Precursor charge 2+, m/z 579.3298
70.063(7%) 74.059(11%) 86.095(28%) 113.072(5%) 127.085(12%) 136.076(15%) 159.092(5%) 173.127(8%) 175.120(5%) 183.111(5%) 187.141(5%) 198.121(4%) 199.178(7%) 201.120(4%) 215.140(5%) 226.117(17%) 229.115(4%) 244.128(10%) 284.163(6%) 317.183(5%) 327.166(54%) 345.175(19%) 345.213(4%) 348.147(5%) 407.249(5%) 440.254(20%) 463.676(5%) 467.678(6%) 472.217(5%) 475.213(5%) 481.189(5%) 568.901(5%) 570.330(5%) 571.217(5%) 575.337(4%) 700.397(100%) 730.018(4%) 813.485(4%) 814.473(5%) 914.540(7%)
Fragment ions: {"y1+": 175.12, "y6+": 700.40, "y7+": 813.49, "y7++": 407.25, "y8+": 914.54, "b2+": 244.13, "b3+": 345.18, "b2-H2O+": 226.12, "b3-H2O+": 327.17, "b4-H2O+": 440.25, "a3+": 317.18, "parent-H2O++": 570.33, "int(LT)": 215.14, "imm P": 70.06, "imm L/I": 86.10}
Best match: [Carbamyl]-SLTLPTDVLR
Confidence: weak
Other possibilities: nothing close

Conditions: Material from Haloferax mediterranei ATCC 33500 was analysed. Conditions of this sample: strain: R-4 (ATCC 33500); material: membrane fraction (detergent micelles); genotype: wild type; treatment: anaerobic with 50 mM nitrate (denitrifying); time: 6 days anaerobic incubation; medium: 20% salt water with 0.5% yeast extract; extract: Triton X-100 solubilised membrane proteins; method: reversed-phase peptide LC, positive ESI QTOF, Auto MS/MS. Proteins were digested with trypsin. Fragmentation by CID.